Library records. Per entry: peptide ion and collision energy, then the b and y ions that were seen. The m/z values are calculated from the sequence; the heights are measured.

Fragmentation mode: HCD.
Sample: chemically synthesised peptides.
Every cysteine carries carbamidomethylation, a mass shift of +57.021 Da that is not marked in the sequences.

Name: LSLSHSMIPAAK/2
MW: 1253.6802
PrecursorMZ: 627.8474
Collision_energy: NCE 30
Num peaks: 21
147.11 360 y1
201.12 250 b2
218.15 290 y2
289.19 70 y3
386.24 999 y4
427.73 410 y8++
471.25 410 y9++
483.76 60 b9++
499.32 50 y5
527.79 240 y10++
538.30 120 b5
571.31 430 y11++
625.33 120 b6
630.36 130 y6
717.40 470 y7
756.37 340 b7
854.46 320 y8
869.45 599 b8
941.49 320 y9
1037.54 140 b10
1108.58 60 b11

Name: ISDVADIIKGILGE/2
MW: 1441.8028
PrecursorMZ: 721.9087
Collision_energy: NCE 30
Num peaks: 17
148.06 298 y1
201.12 140 b2
205.08 683 y2
316.15 280 b3
318.17 53 y3
415.22 771 b4
486.26 315 b5
563.33 70 b11++
601.28 754 b6
616.37 999 y6
714.37 719 b7
729.45 421 y7
827.45 263 b8
1012.57 543 b10
1125.65 245 b11
1238.74 140 b12
1329.73 123 y13

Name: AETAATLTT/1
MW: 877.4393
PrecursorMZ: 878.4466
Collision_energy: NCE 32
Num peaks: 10
120.07 17 y1
201.09 516 b2
221.11 416 y2
302.13 999 b3
373.17 782 b4
435.24 50 y4
444.21 500 b5
545.26 633 b6
658.34 183 b7
759.39 133 b8

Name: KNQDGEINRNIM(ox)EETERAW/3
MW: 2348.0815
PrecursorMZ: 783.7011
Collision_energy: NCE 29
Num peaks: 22
205.10 83 y1
243.15 208 b2
276.13 83 y2
371.20 83 b3
432.24 125 y3
486.23 250 b4
528.27 42 b9++
561.28 42 y4
585.29 83 b10++
641.83 83 b11++
662.33 166 y5
672.29 42 b6
791.37 125 y6
839.40 291 y13++
844.39 125 b14++
903.93 83 y14++
920.41 125 y7
932.44 791 y15++
989.95 500 y16++
1053.98 500 y17++
1067.45 83 y8
1111.00 999 y18++